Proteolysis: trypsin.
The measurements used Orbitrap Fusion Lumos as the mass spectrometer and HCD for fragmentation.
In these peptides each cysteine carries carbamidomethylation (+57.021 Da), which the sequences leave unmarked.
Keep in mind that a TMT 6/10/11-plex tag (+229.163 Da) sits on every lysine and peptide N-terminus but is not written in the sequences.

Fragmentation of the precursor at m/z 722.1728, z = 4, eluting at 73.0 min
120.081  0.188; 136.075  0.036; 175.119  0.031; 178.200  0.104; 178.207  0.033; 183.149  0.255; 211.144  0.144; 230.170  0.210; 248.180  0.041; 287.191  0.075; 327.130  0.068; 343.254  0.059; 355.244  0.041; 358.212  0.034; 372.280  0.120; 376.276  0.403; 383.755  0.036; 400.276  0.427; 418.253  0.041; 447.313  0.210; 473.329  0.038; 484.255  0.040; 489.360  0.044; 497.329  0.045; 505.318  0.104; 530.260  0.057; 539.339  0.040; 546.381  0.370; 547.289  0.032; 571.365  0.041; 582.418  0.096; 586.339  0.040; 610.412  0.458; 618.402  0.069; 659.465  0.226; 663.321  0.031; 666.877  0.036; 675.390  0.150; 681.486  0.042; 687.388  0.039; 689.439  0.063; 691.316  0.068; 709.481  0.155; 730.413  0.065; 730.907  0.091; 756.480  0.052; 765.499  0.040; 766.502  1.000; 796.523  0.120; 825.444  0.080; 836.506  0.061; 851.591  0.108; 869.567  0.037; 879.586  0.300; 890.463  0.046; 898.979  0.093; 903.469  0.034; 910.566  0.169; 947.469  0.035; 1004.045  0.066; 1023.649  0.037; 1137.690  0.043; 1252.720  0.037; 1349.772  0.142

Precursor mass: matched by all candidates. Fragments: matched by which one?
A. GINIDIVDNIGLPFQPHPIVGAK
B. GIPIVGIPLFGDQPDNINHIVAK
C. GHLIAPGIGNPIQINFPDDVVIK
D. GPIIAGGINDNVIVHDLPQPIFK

B. Matched b and y fragment ions: 4 for A, 21 for B, 3 for C and 4 for D.

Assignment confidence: 0.99
What each peak is: y1 (376.28), y2 (447.31), y3 (546.38), y4 (659.47), y5 (796.52), y6 (910.57), y7 (1023.65), y8 (1137.69), y9 (1252.72), y10 (1349.77), y10++ (675.39), y13++ (825.44), y14++ (898.98), y16++ (1004.05), b1 (287.19), b2 (400.28), b3 (497.33), b4 (610.41), b5 (709.48), b6 (766.50), b7 (879.59), y10-NH3++ (666.88), y11-H2O++ (730.41), y11-NH3++ (730.91), y14-NH3++ (890.46), a2 (372.28), a4 (582.42), a5 (681.49), a7 (851.59), internal-IP-CO (183.15), internal-IP (211.14), internal-PDN (327.13), internal-PLF (358.21), internal-PLFGD (530.26), internal-PDNINH (691.32), imm. F (120.08), cleaved tag (230.17)